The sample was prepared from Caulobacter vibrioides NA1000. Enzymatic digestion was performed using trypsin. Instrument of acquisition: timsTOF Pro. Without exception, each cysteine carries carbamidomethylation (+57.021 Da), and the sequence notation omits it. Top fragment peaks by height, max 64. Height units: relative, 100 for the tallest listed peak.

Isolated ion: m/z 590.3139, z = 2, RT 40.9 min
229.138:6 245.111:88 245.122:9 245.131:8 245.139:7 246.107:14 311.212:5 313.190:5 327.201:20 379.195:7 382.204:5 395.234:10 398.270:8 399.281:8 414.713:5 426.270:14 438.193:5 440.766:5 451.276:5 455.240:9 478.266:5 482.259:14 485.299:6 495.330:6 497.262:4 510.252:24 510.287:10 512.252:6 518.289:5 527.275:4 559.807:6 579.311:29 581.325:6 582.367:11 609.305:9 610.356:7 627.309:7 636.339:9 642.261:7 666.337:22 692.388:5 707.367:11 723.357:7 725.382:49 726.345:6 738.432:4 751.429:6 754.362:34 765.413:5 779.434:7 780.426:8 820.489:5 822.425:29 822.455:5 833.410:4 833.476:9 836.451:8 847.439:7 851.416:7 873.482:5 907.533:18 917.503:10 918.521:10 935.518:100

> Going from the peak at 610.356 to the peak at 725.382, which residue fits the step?
Subtraction gives 115.026, which matches the residue mass of aspartate (D) (115.027).

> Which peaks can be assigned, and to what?
y2 at 245.111, b4 at 327.201, b5 at 426.270, b7 at 610.356, b8-H2O at 707.367, b8 at 725.382, y7 at 754.362, b9 at 822.425, b10-H2O at 917.503, b10 at 935.518

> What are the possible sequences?
VGIGVSPDPLPE
Assignment confidence: confident, 99%
Next best: nothing close

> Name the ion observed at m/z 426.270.
At m/z 426.270: b5, corresponding to the first 5 residues (VGIGV), charge 1+.

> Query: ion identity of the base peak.
The peak at m/z 935.518 is assigned to b10, which represents the first 10 residues (VGIGVSPDPL), charge 1+.

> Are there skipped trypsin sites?
Count: 0.